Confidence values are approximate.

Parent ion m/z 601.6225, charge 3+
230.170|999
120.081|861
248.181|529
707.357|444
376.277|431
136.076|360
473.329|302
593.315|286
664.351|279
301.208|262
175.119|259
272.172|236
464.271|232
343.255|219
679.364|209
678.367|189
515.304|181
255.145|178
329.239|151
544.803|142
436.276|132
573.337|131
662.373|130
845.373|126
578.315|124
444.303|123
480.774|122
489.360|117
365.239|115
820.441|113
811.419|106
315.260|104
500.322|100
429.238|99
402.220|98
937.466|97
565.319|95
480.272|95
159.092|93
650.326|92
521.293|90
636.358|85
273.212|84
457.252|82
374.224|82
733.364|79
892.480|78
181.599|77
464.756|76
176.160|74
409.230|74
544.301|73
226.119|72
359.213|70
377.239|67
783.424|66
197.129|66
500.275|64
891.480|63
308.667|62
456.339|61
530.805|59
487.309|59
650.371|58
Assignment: [TMT6plex]-FSEAFFC[Carbamidomethyl]FEHPR (confidence 0.99)
Elemental formula: C82[13C]4H116N19[15N]O21S; Calculated mass: 1801.8449 Da; Backbone bonds with an ion: 9 of 11; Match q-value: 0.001; Protein's organism: Rattus norvegicus; Measured neutral mass: 1801.846 Da; Order not fixed by the main ion series: C7-E9
Labelled peaks: 120.08 imm(F) | 175.12 y1 | 230.17 cleaved tag | 255.15 y2-17 | 272.17 y2 | 377.24 b1 | 409.23 y3 | 436.28 a2 | 464.27 b2 | 565.32 a3 | 593.32 b3 | 636.36 a4 | 664.35 b4 | 783.42 a5 | 811.42 b5 | 845.37 y6

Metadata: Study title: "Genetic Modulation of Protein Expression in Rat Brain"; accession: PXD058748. organism=Rattus norvegicus. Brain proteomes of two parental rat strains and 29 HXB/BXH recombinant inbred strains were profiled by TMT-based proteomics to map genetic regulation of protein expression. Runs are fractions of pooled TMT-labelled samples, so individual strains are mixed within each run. Sample details: material: whole brain. Cleaved with trypsin. Mass spectrometer: Orbitrap Fusion. Fragmentation method: HCD.